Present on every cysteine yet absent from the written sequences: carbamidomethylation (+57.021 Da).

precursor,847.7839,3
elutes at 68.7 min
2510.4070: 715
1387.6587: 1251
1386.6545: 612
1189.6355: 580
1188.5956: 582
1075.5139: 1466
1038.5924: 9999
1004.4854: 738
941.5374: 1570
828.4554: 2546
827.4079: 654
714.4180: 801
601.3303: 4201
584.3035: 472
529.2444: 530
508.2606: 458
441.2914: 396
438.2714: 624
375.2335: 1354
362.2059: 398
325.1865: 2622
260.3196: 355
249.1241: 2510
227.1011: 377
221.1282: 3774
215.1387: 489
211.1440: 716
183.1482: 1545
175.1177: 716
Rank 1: TFLYLDHNALESVPLNLPESLR
Match probability: 0.99
Modified residues: none
Precursor error: +0.9 ppm
Intensity explained: 90%
Bond coverage: 12 of 21
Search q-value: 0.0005
Organism: Homo sapiens
Neutral mass: 2540.330 Da
Specificity: one end was not made by the enzyme
Residues whose order the peaks leave open: T1-F2, Y4-N8, E11-V13, P18-E19, S20-L21
Peak annotations: y1 = 175.1177 | int PL-CO = 183.1482 | int PL = 211.1440 | a2 = 221.1282 | int PE = 227.1011 | b2 = 249.1241 | int PLN = 325.1865 | b3 = 362.2059 | y3 = 375.2335 | int PLNL = 438.2714 | y5-NH3 = 584.3035 | y5 = 601.3303 | y6 = 714.4180 | y7 = 828.4554 | y8 = 941.5374 | b8 = 1004.4854 | y9 = 1038.5924 | b9 = 1075.5139 | b10 = 1188.5956 | b12-H2O = 1386.6545 | b12-NH3 = 1387.6587

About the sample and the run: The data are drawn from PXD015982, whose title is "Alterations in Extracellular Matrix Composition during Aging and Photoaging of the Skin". The material is from Homo sapiens. The sample: material: skin, hip. The digesting enzyme was trypsin. The data come from LTQ Orbitrap Velos.